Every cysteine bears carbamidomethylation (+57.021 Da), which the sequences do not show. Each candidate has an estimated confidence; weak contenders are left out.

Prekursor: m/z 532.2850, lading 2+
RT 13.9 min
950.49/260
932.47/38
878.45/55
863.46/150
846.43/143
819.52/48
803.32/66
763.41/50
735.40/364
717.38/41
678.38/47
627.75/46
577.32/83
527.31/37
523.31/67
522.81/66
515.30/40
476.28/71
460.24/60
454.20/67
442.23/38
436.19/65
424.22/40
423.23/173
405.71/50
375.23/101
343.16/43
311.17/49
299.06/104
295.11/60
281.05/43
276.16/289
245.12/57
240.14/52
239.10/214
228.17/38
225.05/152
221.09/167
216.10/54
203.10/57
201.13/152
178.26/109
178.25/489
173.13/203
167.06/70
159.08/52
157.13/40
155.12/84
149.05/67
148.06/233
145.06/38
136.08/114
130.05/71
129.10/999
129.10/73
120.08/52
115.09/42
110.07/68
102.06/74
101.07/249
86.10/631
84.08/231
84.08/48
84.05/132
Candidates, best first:
1) LSQGTTTVKE: 0.99
Modified residues: none | Molecular formula: C44H78N12O18 | Monoisotopic mass: 1062.5557 Da | Precursor error: -0.2 ppm | Intensity explained: 47% | Cleavages seen: 9 of 9 | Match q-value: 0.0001 | Order not fixed by the main ion series: none
Ions assigned:
y(1): 148.06
y(2): 276.16
y(3): 375.23
y(4): 476.28
y(5): 577.32
y(6): 678.38
y(7): 735.40
y(8): 863.46
y(9): 950.49
b(2): 201.13
y(1)-H2O: 130.05
y(7)-H2O: 717.38
y(8)-NH3: 846.43
y(8)-H2O(2+): 423.23
y(9)-H2O: 932.47
b(3)-H2O: 311.17
a(2): 173.13
imm. E-H2O: 84.05
imm. K-NH3: 84.08
imm. L/I: 86.10
imm. Q: 101.07
imm. E: 102.06

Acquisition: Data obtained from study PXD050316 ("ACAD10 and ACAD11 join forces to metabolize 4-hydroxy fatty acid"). The origin of the sample is Homo sapiens. Experimental condition: material: cell lysate affinity pull-down; extract: anti-HA pull-down. The sample was digested using Glu-C. Peptides were fragmented with HCD and the spectra were recorded on Orbitrap Fusion Lumos.